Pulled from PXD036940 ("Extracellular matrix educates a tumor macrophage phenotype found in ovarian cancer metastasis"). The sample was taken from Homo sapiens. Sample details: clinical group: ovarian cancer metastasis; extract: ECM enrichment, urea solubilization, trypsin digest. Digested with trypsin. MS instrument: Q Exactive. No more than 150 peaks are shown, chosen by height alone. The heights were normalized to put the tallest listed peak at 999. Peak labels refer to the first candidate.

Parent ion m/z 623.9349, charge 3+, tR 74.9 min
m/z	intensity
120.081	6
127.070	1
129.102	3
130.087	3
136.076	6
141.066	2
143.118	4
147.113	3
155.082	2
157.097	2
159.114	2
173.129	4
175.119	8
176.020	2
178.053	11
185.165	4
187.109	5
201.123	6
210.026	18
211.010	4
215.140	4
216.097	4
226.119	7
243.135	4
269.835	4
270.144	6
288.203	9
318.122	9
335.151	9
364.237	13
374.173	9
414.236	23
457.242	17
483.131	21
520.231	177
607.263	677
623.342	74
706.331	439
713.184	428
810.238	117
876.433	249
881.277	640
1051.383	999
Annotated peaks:
159.11  int. VS-CO
175.12  y1
187.11  int. VS
318.12  y2-NH3
335.15  y2
483.13  b4
520.23  y4
607.26  y5
706.33  y6
713.18  b6
810.24  b7
876.43  y8
881.28  b8
1051.38  b10
Plausible peptides:
* C[Pyro-carbamidomethyl]DSHDDPALGLVSGQC[Carbamidomethyl]R, probability 0.70
* something else, probability 0.30
Measured neutral mass: 1868.783 Da